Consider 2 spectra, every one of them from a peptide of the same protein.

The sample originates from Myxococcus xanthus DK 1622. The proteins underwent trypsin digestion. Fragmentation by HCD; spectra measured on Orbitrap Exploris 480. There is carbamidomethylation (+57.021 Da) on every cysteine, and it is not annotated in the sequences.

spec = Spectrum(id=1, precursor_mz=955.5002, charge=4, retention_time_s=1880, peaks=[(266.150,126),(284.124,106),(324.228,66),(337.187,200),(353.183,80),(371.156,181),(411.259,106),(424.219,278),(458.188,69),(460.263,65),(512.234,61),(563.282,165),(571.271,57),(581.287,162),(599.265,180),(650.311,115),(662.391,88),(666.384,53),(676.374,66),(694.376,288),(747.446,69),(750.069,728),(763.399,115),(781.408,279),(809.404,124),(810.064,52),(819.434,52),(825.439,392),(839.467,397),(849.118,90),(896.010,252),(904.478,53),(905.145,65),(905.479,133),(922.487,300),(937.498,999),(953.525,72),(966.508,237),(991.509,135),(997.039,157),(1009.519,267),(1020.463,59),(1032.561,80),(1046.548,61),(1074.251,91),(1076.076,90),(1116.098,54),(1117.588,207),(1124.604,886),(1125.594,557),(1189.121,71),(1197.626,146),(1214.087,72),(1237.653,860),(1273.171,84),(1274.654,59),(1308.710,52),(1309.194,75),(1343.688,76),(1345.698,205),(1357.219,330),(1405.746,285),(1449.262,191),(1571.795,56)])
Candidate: VEPDASPLISPPAAPEPSASDLPQEPLLKPLSDRER
Reliability: near certain, 99%
Alternatives: none
Peak assignments: 266.150 internal PPA, 284.124 internal PDA, 324.228 internal PLI, 337.187 internal PPAA, 353.183 internal SPPA, 371.156 internal PDAS, 411.259 internal SPLI, 458.188 internal PSASD, 460.263 y3, 512.234 b5, 563.282 internal PPAAPE, 571.271 a6, 599.265 b6, 662.391 y11++, 750.069 y20+++, 781.408 a8, 809.404 b8, 825.439 y22+++, 839.467 y14++, 849.118 y23+++, 896.010 y15++, 904.478 b9-H2O, 905.145 y25+++, 905.479 y25+++ 13C, 922.487 b9, 937.498 y26+++, 953.525 y16++, 966.508 y27+++, 991.509 b10-H2O, 997.039 y17++, 1009.519 b10, 1032.561 y18++, 1074.251 y30+++, 1076.076 y19++, 1116.098 y20-NH3++, 1124.604 y20++, 1189.121 y21++, 1197.626 y34+++, 1237.653 y22++, 1273.171 y23++, 1274.654 b13, 1345.698 b14, 1357.219 y25++, 1405.746 y26++, 1449.262 y27++, 1571.795 b16

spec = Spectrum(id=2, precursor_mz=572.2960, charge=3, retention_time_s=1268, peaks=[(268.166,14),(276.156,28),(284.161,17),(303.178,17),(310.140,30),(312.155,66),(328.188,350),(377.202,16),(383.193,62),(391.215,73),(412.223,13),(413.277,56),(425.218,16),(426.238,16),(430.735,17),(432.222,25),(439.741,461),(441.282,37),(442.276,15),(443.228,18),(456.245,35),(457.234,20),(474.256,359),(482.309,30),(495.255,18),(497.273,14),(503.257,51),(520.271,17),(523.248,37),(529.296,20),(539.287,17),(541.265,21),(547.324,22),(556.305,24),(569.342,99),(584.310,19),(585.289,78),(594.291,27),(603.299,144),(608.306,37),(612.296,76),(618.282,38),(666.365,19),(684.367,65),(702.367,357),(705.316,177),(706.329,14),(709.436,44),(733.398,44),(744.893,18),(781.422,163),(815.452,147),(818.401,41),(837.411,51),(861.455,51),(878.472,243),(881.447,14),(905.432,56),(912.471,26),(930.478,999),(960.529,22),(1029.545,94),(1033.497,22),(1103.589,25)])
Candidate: TGAPVDAPQPPDSPPIR
Reliability: near certain, 99%
Alternatives: none
Peak assignments: 268.166 internal APV, 310.140 internal PPD, 312.155 internal PVD, 383.193 internal APVD, 391.215 y7++, 426.238 b5, 430.735 y8-H2O++, 439.741 y8++, 482.309 y4, 495.255 y9-NH3++, 523.248 b6-H2O, 541.265 b6, 569.342 y5, 594.291 b7-H2O, 608.306 internal PVDAPQ, 612.296 b7, 666.365 y6-H2O, 684.367 y6, 781.422 y7, 837.411 b9, 861.455 y8-NH3, 878.472 y8, 1103.589 y10
Probably co-isolated: LVDIVEPTEK, charge 2, m/z 571.82; its peaks: 276.156 y2, 328.188 b3, 377.202 y3, 474.256 y4, 603.299 y5, 702.367 y6, 815.452 y7, 930.478 y8, 1029.545 y9

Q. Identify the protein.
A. DNA-binding response regulator, LuxR family (MXAN_4072, Q1D523).

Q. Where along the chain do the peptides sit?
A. TGAPVDAPQPPDSPPIR (2-18), VEPDASPLISPPAAPEPSASDLPQEPLLKPLSDRER (154-189).

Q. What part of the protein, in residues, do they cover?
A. 53 of its 246 residues (22%).